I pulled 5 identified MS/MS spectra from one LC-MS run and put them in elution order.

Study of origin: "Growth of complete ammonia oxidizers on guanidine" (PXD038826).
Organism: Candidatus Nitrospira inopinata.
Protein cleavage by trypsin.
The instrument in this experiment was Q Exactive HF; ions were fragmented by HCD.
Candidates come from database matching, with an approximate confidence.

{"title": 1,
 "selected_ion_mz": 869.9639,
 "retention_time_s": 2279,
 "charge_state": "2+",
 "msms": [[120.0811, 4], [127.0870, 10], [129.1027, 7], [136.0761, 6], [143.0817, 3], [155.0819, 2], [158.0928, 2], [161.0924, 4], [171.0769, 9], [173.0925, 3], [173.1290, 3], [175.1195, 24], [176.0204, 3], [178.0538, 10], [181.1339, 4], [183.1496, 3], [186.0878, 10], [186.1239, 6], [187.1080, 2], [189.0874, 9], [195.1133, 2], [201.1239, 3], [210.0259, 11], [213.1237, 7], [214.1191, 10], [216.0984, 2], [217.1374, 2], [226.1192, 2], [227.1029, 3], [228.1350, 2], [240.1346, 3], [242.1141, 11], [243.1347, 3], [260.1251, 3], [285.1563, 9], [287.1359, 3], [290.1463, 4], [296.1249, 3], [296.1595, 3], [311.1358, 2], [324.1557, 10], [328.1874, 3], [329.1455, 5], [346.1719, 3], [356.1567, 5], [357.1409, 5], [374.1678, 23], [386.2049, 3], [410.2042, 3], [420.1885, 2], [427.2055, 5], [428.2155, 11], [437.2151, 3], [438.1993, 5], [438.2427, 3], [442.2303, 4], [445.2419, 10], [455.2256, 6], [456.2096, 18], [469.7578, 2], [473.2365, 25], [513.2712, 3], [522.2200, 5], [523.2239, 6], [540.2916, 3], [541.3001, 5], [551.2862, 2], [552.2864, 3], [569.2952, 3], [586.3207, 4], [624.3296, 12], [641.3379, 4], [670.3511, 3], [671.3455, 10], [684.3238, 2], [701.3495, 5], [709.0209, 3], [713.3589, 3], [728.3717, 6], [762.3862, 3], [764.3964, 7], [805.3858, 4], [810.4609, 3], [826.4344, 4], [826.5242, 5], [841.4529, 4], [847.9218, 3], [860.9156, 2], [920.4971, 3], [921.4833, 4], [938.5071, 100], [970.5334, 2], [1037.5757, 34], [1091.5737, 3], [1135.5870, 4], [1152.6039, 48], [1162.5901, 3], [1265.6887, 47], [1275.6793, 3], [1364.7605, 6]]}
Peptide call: STANVIDVPLSTLHDR with an M+1 precursor
Probability correct: 99%
Cleavages seen: 14 of 15; Neutral mass: 1737.913 Da (M+1 peak); Residues the ladder does not order: S1-T2
Fragment matches: 175.12 [y1], 290.15 [y2], 427.21 [y3], 540.29 [y4], 641.34 [y5], 728.37 [y6], 841.45 [y7], 938.51 [y8], 469.76 [y8 2+], 1037.58 [y9], 1152.60 [y10], 1265.69 [y11], 1364.76 [y12], 189.09 [b2], 260.13 [b3], 374.17 [b4], 473.24 [b5], 586.32 [b6], 701.35 [b7], 158.09 [y1-NH3], 920.50 [y8-H2O], 921.48 [y8-NH3], 1135.59 [y10-NH3], 171.08 [b2-H2O], 242.11 [b3-H2O], 356.16 [b4-H2O], 357.14 [b4-NH3], 455.23 [b5-H2O], 456.21 [b5-NH3], 569.30 [b6-NH3], 684.32 [b7-NH3], 161.09 [a2], 346.17 [a4], 445.24 [a5], 155.08 [int. TA-H2O], 173.09 [int. TA], 173.13 [int. LS-CO], 186.09 [int. AN], 186.12 [int. NV-CO], 201.12 [int. LS], 214.12 [int. NV], 285.16 [int. ANV], 287.14 [int. TAN], 328.19 [int. VID], 386.20 [int. TANV], 442.23 [int. NVID], 541.30 [y4 13C]

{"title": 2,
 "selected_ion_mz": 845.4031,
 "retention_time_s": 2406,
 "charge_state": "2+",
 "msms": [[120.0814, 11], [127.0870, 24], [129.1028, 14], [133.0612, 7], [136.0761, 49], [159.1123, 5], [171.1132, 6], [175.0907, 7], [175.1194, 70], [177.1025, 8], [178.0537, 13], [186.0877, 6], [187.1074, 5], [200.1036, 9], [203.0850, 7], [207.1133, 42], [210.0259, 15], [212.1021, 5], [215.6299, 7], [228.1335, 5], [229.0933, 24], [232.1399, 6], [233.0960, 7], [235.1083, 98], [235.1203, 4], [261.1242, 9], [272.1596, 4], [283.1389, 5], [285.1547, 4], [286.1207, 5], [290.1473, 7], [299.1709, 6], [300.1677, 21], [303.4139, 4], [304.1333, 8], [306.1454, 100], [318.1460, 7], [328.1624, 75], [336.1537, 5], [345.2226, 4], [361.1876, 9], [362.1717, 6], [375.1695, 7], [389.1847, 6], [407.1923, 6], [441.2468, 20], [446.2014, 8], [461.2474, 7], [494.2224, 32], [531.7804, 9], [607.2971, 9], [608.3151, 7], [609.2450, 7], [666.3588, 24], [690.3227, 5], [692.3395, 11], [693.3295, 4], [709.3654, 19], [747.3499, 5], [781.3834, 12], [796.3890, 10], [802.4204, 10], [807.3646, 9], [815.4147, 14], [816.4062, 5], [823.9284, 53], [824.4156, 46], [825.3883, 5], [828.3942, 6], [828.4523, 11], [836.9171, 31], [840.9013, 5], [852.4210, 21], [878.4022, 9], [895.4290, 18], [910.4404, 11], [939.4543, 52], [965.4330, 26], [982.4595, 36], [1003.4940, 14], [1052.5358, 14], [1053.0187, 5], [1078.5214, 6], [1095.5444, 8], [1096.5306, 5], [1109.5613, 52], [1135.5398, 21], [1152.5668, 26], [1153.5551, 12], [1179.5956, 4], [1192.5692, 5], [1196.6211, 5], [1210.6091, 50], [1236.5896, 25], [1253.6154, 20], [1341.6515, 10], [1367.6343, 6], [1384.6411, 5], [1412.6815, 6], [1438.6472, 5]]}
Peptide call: YAAMTGLSADTFK(carb)DR
Probability correct: 90%
Cleavages seen: 12 of 14; Neutral mass: 1688.792 Da; Residues the ladder does not order: Y1-A2, A9-D10
Fragment matches: 175.12 [y1], 290.15 [y2], 461.25 [y3], 608.32 [y4], 709.37 [y5], 895.43 [y7], 982.46 [y8], 1095.54 [y9], 1152.57 [y10], 1253.62 [y11], 235.11 [b2], 306.15 [b3], 692.34 [y5-NH3], 807.36 [y6-NH3], 878.40 [y7-NH3], 965.43 [y8-NH3], 1078.52 [y9-NH3], 1135.54 [y10-NH3], 1236.59 [y11-NH3], 1367.63 [y12-NH3], 690.32 [b7-H2O], 207.11 [a2], 171.11 [int. GL], 175.09 [int. AM-CO], 203.09 [int. AM], 233.10 [int. MT], 272.16 [int. TGL], 286.12 [int. AMT-H2O], 304.13 [int. AMT], 375.17 [int. AAMT], 120.08 [imm(F)], 136.08 [imm(Y)]

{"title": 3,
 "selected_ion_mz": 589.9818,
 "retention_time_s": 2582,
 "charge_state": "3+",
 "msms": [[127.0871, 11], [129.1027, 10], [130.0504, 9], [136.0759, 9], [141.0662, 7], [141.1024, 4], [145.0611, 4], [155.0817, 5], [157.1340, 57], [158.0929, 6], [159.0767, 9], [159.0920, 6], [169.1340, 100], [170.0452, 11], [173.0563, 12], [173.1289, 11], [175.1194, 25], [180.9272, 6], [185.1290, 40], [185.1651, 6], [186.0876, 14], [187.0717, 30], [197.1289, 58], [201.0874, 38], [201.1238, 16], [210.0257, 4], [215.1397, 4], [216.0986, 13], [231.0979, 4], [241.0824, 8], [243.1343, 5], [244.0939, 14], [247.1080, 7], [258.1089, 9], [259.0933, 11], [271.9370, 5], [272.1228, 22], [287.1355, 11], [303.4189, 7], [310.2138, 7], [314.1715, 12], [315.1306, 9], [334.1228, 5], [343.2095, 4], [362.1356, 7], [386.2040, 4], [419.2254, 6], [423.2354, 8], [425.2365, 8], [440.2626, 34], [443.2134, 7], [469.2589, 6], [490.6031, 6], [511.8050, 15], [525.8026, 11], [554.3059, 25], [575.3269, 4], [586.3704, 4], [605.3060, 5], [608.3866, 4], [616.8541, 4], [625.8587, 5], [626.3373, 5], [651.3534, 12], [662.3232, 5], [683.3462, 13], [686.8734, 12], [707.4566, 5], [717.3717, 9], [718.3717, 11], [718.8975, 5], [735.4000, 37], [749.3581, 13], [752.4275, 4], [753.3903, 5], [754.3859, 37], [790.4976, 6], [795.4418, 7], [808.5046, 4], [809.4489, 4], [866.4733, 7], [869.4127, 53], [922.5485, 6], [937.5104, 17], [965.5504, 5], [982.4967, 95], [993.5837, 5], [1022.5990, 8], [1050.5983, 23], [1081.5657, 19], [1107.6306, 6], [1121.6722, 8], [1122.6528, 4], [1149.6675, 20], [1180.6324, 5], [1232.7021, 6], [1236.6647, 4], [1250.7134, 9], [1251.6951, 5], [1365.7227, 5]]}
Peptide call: ALEEPIRQIVTNAGGEA
Probability correct: 99%
Cleavages seen: 8 of 16; Neutral mass: 1766.924 Da; Residues the ladder does not order: A1-L2, P5-R7, N12-A17
Fragment matches: 185.13 [b2], 314.17 [b3], 443.21 [b4], 809.45 [b7], 937.51 [b8], 469.26 [b8 2+], 1050.60 [b9], 525.80 [b9 2+], 1149.67 [b10], 1250.71 [b11], 625.86 [b11 2+], 201.09 [y2-H2O], 258.11 [y3-H2O], 315.13 [y4-H2O], 1232.70 [b11-H2O], 616.85 [b11-H2O 2+], 157.13 [a2], 1022.60 [a9], 1121.67 [a10], 186.09 [int. AGG], 244.09 [int. GGE], 287.14 [int. TNA], 386.20 [int. VTNA], 608.39 [int. PIRQI], 707.46 [int. PIRQIV]

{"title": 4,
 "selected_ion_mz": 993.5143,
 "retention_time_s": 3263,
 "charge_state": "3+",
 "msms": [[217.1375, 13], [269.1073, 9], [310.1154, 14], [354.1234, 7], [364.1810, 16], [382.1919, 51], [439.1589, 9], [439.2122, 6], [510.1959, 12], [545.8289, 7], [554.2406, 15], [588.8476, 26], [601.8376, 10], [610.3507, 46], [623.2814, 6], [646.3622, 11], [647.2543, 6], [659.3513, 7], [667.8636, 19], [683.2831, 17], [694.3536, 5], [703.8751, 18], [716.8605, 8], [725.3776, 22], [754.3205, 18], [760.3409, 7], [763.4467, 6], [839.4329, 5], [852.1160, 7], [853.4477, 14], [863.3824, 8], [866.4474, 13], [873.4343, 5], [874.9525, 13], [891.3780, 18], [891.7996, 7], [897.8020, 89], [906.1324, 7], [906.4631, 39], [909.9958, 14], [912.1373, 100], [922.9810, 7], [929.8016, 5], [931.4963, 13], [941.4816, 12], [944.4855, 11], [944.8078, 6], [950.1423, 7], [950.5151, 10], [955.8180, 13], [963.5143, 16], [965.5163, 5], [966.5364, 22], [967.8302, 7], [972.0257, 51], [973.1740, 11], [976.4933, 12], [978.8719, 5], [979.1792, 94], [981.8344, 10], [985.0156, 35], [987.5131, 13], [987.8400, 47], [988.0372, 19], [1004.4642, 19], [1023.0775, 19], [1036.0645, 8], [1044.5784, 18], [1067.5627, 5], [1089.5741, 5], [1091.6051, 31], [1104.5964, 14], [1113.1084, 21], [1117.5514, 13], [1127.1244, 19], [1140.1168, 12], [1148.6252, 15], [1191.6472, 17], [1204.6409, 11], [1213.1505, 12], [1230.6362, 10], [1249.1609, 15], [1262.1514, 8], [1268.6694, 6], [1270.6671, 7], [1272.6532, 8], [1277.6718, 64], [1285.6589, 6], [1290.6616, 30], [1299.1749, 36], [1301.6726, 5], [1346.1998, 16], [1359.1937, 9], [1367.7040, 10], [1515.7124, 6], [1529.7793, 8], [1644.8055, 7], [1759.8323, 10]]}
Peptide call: LMHGDEAHLLLALDDDERK(carb)SVLAFAR
Probability correct: 90%
Cleavages seen: 17 of 25; Neutral mass: 2977.521 Da; Residues the ladder does not order: L13-D14, R18-K19, S20-R26
Fragment matches: 763.45 [y7], 545.83 [y9 2+], 610.35 [y10 2+], 667.86 [y11 2+], 725.38 [y12 2+], 839.43 [y14 2+], 874.95 [y15 2+], 931.50 [y16 2+], 988.04 [y17 2+], 1044.58 [y18 2+], 1113.11 [y19 2+], 1148.63 [y20 2+], 1213.15 [y21 2+], 1270.67 [y22 2+], 1299.17 [y23 2+], 866.45 [y23 3+], 1367.70 [y24 2+], 912.14 [y24 3+], 955.82 [y25 3+], 382.19 [b3], 439.21 [b4], 554.24 [b5], 683.28 [b6], 754.32 [b7], 891.38 [b8], 1004.46 [b9], 1117.55 [b10], 1230.64 [b11], 1301.67 [b12], 1529.78 [b14], 1644.81 [b15], 1759.83 [b16], 601.84 [y10-NH3 2+], 659.35 [y11-NH3 2+], 716.86 [y12-NH3 2+], 922.98 [y16-NH3 2+], 1036.06 [y18-NH3 2+], 1104.60 [y19-NH3 2+], 1140.12 [y20-NH3 2+], 1204.64 [y21-NH3 2+], 1262.15 [y22-NH3 2+], 1290.66 [y23-NH3 2+], 1359.19 [y24-NH3 2+], 364.18 [b3-H2O], 217.14 [a2], 863.38 [a8], 987.51 [precursor-H2O 3+], 987.84 [precursor-NH3 3+], 269.11 [int. MH], 310.12 [int. HGD], 439.16 [int. HGDE]

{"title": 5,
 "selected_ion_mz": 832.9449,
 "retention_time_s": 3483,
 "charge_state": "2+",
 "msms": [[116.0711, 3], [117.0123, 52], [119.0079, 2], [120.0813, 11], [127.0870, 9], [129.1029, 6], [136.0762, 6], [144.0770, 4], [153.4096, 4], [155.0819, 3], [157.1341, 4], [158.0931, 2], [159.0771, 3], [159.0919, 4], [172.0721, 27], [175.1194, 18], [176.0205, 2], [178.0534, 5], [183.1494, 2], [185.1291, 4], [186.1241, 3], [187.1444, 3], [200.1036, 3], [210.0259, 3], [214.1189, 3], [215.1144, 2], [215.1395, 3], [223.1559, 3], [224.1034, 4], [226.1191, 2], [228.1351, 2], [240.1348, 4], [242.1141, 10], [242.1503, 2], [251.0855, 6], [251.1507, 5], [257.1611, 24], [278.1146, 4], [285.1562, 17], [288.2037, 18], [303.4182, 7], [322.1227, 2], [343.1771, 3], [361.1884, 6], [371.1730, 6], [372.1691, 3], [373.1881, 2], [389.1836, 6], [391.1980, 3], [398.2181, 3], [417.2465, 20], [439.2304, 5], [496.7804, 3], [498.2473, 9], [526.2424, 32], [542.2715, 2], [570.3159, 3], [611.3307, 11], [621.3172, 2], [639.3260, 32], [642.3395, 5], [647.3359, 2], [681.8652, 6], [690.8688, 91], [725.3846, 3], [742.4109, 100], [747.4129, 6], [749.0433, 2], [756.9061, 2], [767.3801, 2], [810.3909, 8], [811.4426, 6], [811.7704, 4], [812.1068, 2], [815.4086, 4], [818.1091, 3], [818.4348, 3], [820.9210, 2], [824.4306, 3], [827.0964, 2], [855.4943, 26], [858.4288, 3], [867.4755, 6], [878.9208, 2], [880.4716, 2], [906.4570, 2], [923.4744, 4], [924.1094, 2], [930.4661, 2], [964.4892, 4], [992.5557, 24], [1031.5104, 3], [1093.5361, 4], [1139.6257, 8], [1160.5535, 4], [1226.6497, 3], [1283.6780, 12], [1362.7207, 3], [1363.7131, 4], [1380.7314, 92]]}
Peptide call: (carb)-GAIPGSFHIPLDELR
Probability correct: 85%
Cleavages seen: 11 of 14; Neutral mass: 1663.875 Da; Residues the ladder does not order: G1-A2, P10-D12
Fragment matches: 175.12 [y1], 288.20 [y2], 417.25 [y3], 742.41 [y6], 855.49 [y7], 992.56 [y8], 496.78 [y8 2+], 1139.63 [y9], 570.32 [y9 2+], 1226.65 [y10], 1283.68 [y11], 642.34 [y11 2+], 1380.73 [y12], 690.87 [y12 2+], 747.41 [y13 2+], 172.07 [b2], 285.16 [b3], 439.23 [b5], 810.39 [b8], 923.47 [b9], 158.09 [y1-NH3], 725.38 [y6-NH3], 1362.72 [y12-H2O], 1363.71 [y12-NH3], 681.87 [y12-H2O 2+], 144.08 [a2], 257.16 [a3], 824.43 [precursor-NH3 2+], 127.09 [int. PG-CO], 155.08 [int. PG], 157.13 [int. AI-CO], 185.13 [int. AI], 223.16 [int. HI-CO], 224.10 [int. PGS-H2O], 242.11 [int. PGS], 251.15 [int. HI], 372.17 [int. SFH], 389.18 [int. PGSF], 398.22 [int. FHI], 526.24 [int. PGSFH], 639.33 [int. PGSFHI], 120.08 [imm(F)]